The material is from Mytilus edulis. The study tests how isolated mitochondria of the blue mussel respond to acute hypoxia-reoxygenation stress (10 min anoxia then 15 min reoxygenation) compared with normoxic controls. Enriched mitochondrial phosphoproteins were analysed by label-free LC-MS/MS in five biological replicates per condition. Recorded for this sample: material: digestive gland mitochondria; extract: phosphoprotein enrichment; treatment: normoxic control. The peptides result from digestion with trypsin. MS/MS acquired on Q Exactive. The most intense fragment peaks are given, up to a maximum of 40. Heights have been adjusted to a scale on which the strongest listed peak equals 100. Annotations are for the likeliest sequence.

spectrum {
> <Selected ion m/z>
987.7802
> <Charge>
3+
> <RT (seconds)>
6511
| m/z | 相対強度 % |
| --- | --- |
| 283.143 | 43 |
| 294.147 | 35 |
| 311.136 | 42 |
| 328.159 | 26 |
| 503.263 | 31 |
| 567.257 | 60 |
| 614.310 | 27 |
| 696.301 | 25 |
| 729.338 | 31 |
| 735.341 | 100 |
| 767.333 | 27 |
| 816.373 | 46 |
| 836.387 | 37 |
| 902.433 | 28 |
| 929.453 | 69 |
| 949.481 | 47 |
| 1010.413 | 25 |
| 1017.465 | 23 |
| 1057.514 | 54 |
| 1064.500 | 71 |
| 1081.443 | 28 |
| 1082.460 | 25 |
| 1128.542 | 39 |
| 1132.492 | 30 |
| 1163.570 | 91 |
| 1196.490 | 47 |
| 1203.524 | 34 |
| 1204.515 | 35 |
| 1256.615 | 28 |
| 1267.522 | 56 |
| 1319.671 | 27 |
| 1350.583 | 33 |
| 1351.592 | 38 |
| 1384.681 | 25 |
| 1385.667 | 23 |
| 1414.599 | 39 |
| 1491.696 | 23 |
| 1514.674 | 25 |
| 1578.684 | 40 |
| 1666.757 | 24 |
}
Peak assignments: 929.453 b8 | 567.257 y4 | 1267.522 y11 | 1057.514 b9 | 1196.490 y10 | 816.373 b7 | 283.143 internal-YF-28 | 311.136 internal-YF | 1414.599 y12 | 1128.542 b10 | 294.147 y2 | 1203.524 y11-64 | 729.338 b6 | 503.263 y4-64 | 1132.492 y10-64 | 1256.615 b11 | 1081.443 y9 | 767.333 y6 | 614.310 b5 | 328.159 internal-QAQ | 696.301 y5 | 1384.681 b12 | 1010.413 y8 | 1017.465 y9-64
ID: KQDLEDSLQAQQYFADANEAESWM[Oxidation]K
Estimated probability: 0.99
PTMs: oxidation on M24
Elemental formula: C127H189N33O47S
Matched intensity: 57%
Bonds covered: 17 of 24
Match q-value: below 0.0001
Protein match: SPTA (MEDL_68691, A0A8S3VPY6)
Position in protein: 923-947
Protein's organism: Mytilus edulis